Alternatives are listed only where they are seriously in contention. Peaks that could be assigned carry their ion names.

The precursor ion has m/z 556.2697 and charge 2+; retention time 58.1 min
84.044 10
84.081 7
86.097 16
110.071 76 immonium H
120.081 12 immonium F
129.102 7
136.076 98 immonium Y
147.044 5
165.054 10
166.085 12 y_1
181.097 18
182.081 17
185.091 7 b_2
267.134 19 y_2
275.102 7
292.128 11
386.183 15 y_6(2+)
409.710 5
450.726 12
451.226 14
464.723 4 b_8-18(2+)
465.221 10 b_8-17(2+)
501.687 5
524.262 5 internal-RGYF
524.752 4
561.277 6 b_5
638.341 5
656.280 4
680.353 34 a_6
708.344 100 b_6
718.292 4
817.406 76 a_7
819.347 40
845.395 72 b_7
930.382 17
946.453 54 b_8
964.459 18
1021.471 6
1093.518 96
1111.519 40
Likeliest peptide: SPRGYFHTF, 99%
Modifications: none; Theoretical neutral mass: 1110.5247 Da; Mass error: +0.2 ppm; Intensity explained: 61%; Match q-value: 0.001; Organism: Homo sapiens; Observed mass: 1110.525 Da; Order not fixed by the main ion series: S1-P2, G4-Y5

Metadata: Material from Homo sapiens was analysed. Sample details: extract: MHC class I immunoprecipitated peptides. Take into account that no protease digestion was applied to these peptides. Analysis was carried out on orbitrap.